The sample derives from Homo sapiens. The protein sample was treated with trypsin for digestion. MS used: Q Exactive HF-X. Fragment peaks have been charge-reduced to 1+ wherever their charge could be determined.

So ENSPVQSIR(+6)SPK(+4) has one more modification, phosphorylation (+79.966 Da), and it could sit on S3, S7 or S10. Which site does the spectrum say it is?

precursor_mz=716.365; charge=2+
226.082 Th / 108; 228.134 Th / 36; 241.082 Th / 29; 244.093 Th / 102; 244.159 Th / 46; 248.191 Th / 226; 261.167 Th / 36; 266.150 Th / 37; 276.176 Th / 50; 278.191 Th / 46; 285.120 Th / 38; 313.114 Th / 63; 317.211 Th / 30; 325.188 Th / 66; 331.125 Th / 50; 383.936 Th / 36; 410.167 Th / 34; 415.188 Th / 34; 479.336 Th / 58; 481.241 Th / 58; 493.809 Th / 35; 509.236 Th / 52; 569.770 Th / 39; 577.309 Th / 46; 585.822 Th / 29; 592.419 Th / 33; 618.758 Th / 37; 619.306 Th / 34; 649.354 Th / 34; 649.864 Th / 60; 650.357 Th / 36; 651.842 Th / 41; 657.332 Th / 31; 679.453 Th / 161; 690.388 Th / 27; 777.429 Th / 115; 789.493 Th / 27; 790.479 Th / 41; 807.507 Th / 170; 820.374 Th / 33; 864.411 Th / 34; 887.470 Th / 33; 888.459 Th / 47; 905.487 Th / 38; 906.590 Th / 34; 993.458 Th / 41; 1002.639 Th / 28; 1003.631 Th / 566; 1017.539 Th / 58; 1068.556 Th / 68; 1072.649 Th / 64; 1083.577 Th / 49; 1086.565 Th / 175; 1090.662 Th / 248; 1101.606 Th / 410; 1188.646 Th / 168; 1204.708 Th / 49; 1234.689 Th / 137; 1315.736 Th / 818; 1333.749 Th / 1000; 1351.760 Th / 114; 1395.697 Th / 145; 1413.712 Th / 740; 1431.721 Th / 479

ENSPVQSIR(+6)S(ph)PK(+4), with S10 as the site. What is seen for y3 at 415.188, y4 at 577.309 and b9 at 1017.539 fits S10 and does not fit S7. S10 fits y6 at 777.429, b9 at 1017.539 and y9 at 1101.606; the alternative, S3, fails to.

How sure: confident, 99%
Identified fragments: 248.191 y2 | 415.188 y3 | 577.309 y4 | 690.388 y5 | 777.429 y6 | 905.487 y7 | 1101.606 y9 | 1188.646 y10 | 651.842 y11++ | 244.093 b2 | 331.125 b3 | 1017.539 b9 | 317.211 y3-H3PO4 | 479.336 y4-H3PO4 | 592.419 y5-H3PO4 | 679.453 y6-H3PO4 | 807.507 y7-H3PO4 | 887.470 y7-H2O | 888.459 y7-NH3 | 906.590 y8-H3PO4 | 1003.631 y9-H3PO4 | 1083.577 y9-H2O | 1090.662 y10-H3PO4 | 585.822 y10-H2O++ | 1204.708 y11-H3PO4 | 226.082 b2-H2O | 313.114 b3-H2O | 410.167 b4-H2O | 509.236 b5-H2O | 1086.565 b10-H3PO4 | 1431.721 precursor | 228.134 int VQ | 325.188 int PVQ